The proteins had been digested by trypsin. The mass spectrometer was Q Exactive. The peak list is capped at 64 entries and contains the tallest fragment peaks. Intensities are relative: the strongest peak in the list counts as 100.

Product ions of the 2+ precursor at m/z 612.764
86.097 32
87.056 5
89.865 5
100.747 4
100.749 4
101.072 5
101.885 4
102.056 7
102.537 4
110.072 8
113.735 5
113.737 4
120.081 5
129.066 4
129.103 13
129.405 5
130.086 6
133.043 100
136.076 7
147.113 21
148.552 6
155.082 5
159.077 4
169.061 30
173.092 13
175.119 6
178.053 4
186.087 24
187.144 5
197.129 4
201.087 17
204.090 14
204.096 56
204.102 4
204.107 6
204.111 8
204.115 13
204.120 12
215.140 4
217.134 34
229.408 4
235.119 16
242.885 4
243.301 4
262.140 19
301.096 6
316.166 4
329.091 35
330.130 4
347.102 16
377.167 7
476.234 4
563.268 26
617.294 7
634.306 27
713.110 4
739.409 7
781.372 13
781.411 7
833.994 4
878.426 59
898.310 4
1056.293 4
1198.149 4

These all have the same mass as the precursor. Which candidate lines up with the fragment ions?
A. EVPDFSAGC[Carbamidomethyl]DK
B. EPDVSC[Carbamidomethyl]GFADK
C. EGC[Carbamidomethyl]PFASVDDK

The answer is C, EGC[Carbamidomethyl]PFASVDDK.

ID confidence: firm, 99%
Peaks accounted for:
133.043,immonium C(cam)
878.426,y_8
329.091,b_3-H2O
169.061,b_2-H2O
634.306,y_6
563.268,y_5
147.113,y_1
262.140,y_2
347.102,b_3
781.372,y_7
129.103,y_1-H2O
102.056,a_1
617.294,internal PFASVD
377.167,y_3
130.086,y_1-NH3
120.081,immonium F
159.077,a_2
330.130,internal VDD
316.166,internal PFA
476.234,y_4